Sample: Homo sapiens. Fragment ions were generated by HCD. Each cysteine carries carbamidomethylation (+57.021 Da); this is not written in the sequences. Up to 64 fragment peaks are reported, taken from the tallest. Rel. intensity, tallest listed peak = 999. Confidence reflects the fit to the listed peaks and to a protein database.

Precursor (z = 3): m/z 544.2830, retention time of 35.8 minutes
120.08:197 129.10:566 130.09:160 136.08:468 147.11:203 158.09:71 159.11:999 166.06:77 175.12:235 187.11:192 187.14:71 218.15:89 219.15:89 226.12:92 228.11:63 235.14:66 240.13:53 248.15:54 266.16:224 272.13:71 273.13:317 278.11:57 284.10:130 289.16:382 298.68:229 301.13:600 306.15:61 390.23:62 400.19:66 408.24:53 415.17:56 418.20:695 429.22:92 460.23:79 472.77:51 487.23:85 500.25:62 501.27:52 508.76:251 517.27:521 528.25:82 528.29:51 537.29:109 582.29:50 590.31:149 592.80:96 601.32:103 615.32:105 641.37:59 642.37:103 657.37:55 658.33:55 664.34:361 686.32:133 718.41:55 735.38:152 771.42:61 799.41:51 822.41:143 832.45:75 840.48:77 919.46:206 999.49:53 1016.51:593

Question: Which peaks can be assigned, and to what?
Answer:
y1 +R: 175.12
y3 +GG: 289.16
y4 +E: 418.20
y5 +V: 517.27
y6 +F: 664.34
y7 +A: 735.38
y8 +S: 822.41
y9 +P: 919.46
y9++: 460.23
y10 +P: 1016.51
y10++: 508.76
b2 +SV: 187.11
b4 +YH: 487.23
b5 +K: 615.32
y1-NH3: 158.09
y3-NH3: 272.13
y4-H2O: 400.19
y5-NH3: 500.25
y10-NH3: 999.49
a2: 159.11
int. HK: 266.16
int. YH-CO: 273.13
int. YH: 301.13
int. YHK: 429.22
F immonium: 120.08
Y immonium: 136.08

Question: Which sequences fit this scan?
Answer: SVYHKPPSAFVEGGR
ID confidence: 99%
Also possible: nothing close

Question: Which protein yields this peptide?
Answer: AP-1 complex subunit beta-1 (AP1B1, Q10567), residues 572 to 586.